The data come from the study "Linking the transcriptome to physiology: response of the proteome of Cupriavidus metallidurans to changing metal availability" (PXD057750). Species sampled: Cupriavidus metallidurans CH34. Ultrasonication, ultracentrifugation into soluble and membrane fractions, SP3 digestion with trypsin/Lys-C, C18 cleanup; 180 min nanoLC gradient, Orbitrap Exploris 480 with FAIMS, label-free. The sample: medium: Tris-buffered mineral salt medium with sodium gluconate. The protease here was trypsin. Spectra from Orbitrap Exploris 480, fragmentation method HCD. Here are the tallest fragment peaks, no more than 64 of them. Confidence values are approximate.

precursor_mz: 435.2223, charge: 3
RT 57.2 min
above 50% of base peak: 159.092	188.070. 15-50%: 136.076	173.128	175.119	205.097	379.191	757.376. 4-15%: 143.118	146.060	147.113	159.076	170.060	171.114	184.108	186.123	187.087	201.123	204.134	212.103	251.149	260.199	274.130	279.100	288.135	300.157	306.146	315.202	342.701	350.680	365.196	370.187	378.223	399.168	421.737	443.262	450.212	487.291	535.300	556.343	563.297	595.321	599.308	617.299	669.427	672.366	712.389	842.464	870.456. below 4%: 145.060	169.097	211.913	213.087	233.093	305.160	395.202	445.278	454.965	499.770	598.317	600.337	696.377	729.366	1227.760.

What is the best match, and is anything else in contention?
SAGPHLHGIQTW
Estimated probability: 99%

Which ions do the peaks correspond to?
205.097 (y1 +W), 306.146 (y2 +T), 159.076 (b2 +SA), 450.212 (b5 +GPH), 563.297 (b6 +L), 350.680 (b7^2 +H), 757.376 (b8 +G), 379.191 (b8^2), 870.456 (b9 +I), 499.770 (b10^2 +Q), 187.087 (y1-H2O), 288.135 (y2-H2O), 370.187 (b8-H2O^2), 535.300 (a6), 842.464 (a9), 159.092 (imm. W)

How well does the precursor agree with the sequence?
The theoretical value, m/z 435.2229, yields a relative error of -1.4 ppm.